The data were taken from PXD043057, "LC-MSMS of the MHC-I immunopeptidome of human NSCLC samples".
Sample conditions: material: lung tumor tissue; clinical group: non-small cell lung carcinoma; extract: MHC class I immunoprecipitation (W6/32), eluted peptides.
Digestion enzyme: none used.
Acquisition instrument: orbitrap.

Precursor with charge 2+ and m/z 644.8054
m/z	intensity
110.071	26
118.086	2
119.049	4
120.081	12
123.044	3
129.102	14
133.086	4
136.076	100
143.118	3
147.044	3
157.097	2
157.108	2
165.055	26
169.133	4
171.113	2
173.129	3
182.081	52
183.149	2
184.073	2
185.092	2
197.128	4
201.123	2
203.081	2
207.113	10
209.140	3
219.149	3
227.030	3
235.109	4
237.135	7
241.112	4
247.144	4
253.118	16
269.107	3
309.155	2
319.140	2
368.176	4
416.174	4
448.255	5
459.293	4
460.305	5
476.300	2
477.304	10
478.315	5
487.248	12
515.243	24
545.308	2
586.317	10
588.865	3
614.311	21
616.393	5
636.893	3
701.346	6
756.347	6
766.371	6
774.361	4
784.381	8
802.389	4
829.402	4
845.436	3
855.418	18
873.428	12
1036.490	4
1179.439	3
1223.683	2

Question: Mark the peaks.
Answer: imm. H 110.071, imm. F 120.081, imm. Y 136.076, y1 182.081, HV-CO internal 209.140, a2 219.149, y2-H2O 235.109, HV internal 237.135, MH-CO internal 241.112, b2 247.144, y2 253.118, MH internal 269.107, MHV internal 368.176, FMH internal 416.174, a4 487.248, b4 515.243, a5 586.317, b5 614.311, b6 701.346, y7 774.361, b7-H2O 784.381, b7 802.389, a8 845.436, b8-H2O 855.418, b8 873.428, b9 1036.490

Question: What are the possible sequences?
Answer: VFMHVSTAYAY, probability 99%

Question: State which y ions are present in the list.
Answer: y1, y2 and y7.

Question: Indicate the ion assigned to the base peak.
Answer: The peak at m/z 136.076 comes from imm. Y, that is, the immonium ion of tyrosine.